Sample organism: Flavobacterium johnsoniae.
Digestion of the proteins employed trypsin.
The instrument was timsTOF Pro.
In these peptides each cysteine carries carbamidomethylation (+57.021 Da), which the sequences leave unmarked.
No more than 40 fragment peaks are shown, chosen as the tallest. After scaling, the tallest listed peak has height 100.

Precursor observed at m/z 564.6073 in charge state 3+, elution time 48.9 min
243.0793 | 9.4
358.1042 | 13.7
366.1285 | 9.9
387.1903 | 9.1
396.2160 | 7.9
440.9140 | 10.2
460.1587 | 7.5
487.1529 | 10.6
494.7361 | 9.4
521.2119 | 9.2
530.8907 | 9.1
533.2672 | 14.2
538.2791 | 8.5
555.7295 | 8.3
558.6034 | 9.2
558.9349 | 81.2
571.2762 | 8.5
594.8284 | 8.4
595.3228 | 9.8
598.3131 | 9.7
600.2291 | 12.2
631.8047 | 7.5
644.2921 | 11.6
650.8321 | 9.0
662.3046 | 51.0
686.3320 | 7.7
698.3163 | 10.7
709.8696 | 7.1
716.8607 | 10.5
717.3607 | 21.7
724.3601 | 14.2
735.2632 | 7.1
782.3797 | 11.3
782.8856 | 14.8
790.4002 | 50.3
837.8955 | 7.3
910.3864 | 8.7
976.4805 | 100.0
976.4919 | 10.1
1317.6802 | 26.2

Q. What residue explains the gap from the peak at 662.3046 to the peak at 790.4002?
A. The gap amounts to 128.0956; the matching residue is lysine (K) at residue mass 128.0950.

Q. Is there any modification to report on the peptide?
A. Modifications to report: none.

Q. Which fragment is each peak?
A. 533.2672 -> y_4 | 662.3046 -> y_5 +E | 790.4002 -> y_6 +K | 976.4805 -> y_7 +W | 538.2791 -> y_8++ +V | 594.8284 -> y_9++ +L | 1317.6802 -> y_10 +E | 716.8607 -> y_11++ +D | 782.3797 -> y_12++ +M | 644.2921 -> y_5-H2O | 387.1903 -> y_6-NH3++ | 650.8321 -> y_10-NH3++ | 243.0793 -> b_2-NH3 | 358.1042 -> b_3-NH3 | 487.1529 -> b_4-NH3 | 600.2291 -> b_5-NH3 | 698.3163 -> b_6-H2O | 571.2762 -> b_9-H2O++ | 558.6034 -> p-H2O+++ | 558.9349 -> p-NH3+++ | 782.8856 -> y_12++ iso1

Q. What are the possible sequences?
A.
- QMDELVWKETEQR	0.99

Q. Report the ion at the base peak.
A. m/z 976.4805 = y_7; the last 7 residues (WKETEQR), charge 1+.

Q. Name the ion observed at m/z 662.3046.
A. Peak at m/z 662.3046, assigned y_5: the last 5 residues (ETEQR), charge 1+.